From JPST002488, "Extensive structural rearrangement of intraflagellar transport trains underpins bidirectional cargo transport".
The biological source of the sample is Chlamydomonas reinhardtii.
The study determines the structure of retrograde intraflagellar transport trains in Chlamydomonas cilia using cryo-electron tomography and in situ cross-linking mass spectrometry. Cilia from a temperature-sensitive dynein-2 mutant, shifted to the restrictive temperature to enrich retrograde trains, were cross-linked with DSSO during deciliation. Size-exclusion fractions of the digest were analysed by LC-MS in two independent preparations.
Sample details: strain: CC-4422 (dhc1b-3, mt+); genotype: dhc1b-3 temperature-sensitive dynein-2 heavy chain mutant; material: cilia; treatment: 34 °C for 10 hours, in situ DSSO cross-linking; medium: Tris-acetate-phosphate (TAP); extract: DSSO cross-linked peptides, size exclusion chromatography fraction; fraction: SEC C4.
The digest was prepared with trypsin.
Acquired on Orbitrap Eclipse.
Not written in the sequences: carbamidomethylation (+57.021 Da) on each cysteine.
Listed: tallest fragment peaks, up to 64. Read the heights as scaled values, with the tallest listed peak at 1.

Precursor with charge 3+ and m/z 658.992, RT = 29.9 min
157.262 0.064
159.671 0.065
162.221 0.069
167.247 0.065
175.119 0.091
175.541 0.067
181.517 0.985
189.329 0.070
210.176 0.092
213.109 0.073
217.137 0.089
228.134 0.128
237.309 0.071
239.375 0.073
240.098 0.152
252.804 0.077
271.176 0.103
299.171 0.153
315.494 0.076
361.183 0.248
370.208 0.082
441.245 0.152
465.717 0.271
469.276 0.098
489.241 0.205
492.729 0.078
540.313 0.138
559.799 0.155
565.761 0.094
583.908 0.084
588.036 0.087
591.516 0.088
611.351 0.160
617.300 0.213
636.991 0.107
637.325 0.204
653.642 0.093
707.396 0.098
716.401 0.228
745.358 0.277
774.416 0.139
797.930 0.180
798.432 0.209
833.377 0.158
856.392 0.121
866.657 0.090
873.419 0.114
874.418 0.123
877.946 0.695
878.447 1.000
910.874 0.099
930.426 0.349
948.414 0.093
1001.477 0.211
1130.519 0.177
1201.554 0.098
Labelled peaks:
175.119 → y1
361.183 → y3
489.241 → y4
617.300 → y5
745.358 → y6
873.419 → y7
1001.477 → y8
1130.519 → y9
565.761 → y9²⁺
1201.554 → y10
874.418 → y16²⁺
228.134 → b3
299.171 → b4
469.276 → b6
540.313 → b7
611.351 → b8
774.416 → b9
856.392 → y7-NH3
492.729 → y8-NH3²⁺
271.176 → a4
Best hit: VGAAVAAAYAEQQQQQGER (0.99)
Chemical formula: C82H131N27O30
Calculated mass: 1973.9555 Da
Bond coverage: 14 of 18
Observed mass: 1973.954 Da